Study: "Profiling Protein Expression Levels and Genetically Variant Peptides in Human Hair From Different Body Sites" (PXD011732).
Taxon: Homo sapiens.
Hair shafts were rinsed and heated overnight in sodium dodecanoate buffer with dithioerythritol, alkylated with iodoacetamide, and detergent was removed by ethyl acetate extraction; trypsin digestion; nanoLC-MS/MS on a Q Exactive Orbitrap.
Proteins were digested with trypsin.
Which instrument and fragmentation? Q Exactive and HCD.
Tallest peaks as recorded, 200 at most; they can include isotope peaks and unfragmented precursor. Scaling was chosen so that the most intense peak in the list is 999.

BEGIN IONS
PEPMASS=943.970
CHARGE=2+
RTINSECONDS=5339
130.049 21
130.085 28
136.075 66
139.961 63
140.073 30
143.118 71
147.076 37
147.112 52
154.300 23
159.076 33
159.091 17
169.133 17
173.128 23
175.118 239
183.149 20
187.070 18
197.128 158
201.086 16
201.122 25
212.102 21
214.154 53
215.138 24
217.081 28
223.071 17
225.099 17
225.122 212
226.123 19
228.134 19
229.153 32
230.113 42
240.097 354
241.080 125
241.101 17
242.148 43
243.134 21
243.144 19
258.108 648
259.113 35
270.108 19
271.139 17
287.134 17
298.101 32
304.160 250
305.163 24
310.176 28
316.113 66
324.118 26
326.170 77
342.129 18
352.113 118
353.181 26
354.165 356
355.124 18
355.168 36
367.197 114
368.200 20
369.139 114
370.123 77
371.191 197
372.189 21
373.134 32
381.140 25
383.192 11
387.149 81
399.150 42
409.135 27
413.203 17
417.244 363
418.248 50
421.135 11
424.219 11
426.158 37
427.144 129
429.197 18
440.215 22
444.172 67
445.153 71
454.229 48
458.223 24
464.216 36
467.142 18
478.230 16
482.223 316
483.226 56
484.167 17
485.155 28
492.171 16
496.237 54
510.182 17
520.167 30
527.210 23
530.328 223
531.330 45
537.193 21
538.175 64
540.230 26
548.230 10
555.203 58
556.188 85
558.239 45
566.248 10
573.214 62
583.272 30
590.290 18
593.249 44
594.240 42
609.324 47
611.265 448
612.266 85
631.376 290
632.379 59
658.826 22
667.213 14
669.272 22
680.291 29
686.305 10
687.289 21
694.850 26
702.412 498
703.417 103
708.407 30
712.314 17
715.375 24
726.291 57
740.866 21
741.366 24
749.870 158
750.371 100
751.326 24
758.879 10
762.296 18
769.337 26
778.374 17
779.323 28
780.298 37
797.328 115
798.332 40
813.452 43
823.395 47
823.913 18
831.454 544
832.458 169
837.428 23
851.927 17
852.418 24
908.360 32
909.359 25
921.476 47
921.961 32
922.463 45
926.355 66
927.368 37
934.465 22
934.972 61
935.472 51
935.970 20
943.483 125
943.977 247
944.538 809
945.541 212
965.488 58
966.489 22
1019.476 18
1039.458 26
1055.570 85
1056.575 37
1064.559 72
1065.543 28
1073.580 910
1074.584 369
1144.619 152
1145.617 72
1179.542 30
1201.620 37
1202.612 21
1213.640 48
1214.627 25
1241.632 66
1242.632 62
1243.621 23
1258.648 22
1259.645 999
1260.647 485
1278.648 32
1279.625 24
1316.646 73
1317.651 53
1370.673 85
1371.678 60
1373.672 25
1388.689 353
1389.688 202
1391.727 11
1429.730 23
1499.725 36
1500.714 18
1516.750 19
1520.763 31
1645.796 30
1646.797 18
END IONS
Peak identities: 159.076 -> internal N[Deamidated]A-CO, 175.118 -> y1, 187.070 -> internal N[Deamidated]A, 197.128 -> internal TL-H2O, 201.086 -> internal AE, 214.154 -> a2, 215.138 -> internal TL, 225.122 -> b2-NH3, 226.123 -> b2-NH3 iso1, 230.113 -> internal EQ-CO, 240.097 -> internal EQ-H2O, 241.101 -> internal EQ-H2O iso1, 242.148 -> b2, 243.134 -> internal LE, 258.108 -> internal EQ, 259.113 -> internal EQ iso1, 287.134 -> y2-NH3, 298.101 -> internal EN[Deamidated]A-H2O, 304.160 -> y2, 305.163 -> y2 iso1, 316.113 -> internal EN[Deamidated]A, 353.181 -> b3-H2O, 354.165 -> b3-NH3, 355.124 -> internal QEN[Deamidated]-H2O, 355.168 -> b3-NH3 iso1, 369.139 -> internal EQE-H2O, 371.191 -> b3, 373.134 -> internal QEN[Deamidated], 387.149 -> internal EQE, 417.244 -> y3, 418.248 -> y3 iso1, 429.197 -> internal N[Deamidated]AEL, 444.172 -> internal QEN[Deamidated]A, 445.153 -> internal EN[Deamidated]AE, 482.223 -> b4-NH3, 483.226 -> b4-NH3 iso1, 530.328 -> y4, 531.330 -> y4 iso1, 611.265 -> b5-NH3, 612.266 -> b5-NH3 iso1, 631.376 -> y5, 632.379 -> y5 iso1, 694.850 -> y12++, 702.412 -> y6, 703.417 -> y6 iso1, 726.291 -> b6-NH3, 749.870 -> y13-H2O++, 750.371 -> y13-H2O++ iso1, 758.879 -> y13++, 797.328 -> b7-NH3, 798.332 -> b7-NH3 iso1, 813.452 -> y7-H2O, 823.395 -> y14++, 831.454 -> y7, 832.458 -> y7 iso1, 934.972 -> precursor-H2O++, 935.472 -> precursor-H2O++ iso1, 935.970 -> precursor-H2O++ iso2, 1039.458 -> b9-NH3, 1055.570 -> y9-H2O, 1056.575 -> y9-H2O iso1, 1073.580 -> y9, 1074.584 -> y9 iso1, 1144.619 -> y10, 1145.617 -> y10 iso1, 1241.632 -> y11-H2O, 1242.632 -> y11-H2O iso1, 1259.645 -> y11, 1260.647 -> y11 iso1, 1370.673 -> y12-H2O, 1371.678 -> y12-H2O iso1, 1388.689 -> y12, 1389.688 -> y12 iso1, 1499.725 -> y13-NH3, 1516.750 -> y13, 1645.796 -> y14, 1646.797 -> y14 iso1
Match: QLEQEN[Deamidated]AELEATLLER
Confidence: confident
PTMs: deamidation on N6; Chemical formula: C79H131N21O32; Calculated mass: 1885.9269 Da; Share of listed intensity explained: 68%; Cleavages seen: 13 of 15; Protein: Keratin, type I cuticular Ha8 (KRT38, O76015); Taxon: Homo sapiens; Order not fixed by the main ion series: Q1-L2, E8-L9